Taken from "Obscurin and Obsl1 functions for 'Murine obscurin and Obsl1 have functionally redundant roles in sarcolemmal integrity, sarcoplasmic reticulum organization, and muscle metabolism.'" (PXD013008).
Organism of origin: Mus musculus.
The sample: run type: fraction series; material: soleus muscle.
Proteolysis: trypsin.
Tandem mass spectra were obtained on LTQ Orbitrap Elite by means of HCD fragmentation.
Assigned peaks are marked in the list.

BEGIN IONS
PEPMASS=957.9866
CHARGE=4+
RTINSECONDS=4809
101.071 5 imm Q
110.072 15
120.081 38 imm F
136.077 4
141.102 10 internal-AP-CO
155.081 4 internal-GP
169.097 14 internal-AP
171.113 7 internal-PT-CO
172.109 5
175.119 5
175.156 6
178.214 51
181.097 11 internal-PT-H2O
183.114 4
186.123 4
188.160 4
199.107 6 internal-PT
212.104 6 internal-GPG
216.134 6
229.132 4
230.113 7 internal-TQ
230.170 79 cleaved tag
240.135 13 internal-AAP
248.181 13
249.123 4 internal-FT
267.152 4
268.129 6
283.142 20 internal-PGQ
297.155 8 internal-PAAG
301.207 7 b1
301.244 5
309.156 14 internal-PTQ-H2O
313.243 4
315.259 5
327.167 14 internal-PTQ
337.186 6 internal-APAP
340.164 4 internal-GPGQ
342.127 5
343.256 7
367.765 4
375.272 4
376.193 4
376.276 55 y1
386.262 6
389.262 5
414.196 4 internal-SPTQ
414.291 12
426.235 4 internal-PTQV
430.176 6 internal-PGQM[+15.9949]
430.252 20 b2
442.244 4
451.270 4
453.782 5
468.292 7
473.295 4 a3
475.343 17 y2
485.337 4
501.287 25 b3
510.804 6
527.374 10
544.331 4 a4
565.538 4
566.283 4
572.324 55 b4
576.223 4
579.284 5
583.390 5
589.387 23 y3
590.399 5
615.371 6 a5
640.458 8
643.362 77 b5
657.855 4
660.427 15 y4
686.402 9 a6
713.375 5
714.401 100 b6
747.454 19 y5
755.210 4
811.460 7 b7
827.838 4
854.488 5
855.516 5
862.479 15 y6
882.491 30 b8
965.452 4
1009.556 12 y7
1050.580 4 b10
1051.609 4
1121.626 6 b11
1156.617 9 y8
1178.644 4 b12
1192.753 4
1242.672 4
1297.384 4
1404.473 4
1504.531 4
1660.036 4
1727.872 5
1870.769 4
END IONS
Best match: [+229.1629]-AEAAAAPAPAAGPGQM[+15.9949]SFTFASPTQVFFDSANVK[+229.1629] (uncertain); [+229.1629]-AEAAAAPAPAAGP[+15.9949]GQMSFTFASPTQVFFDSANVK[+229.1629] (uncertain)
Protein: ATP synthase F(1) complex subunit delta, mitochondrial (Atp5f1d, Q9D3D9) | Position in protein: 23-56 | Protein's organism: Mus musculus | Observed mass: 3827.917 Da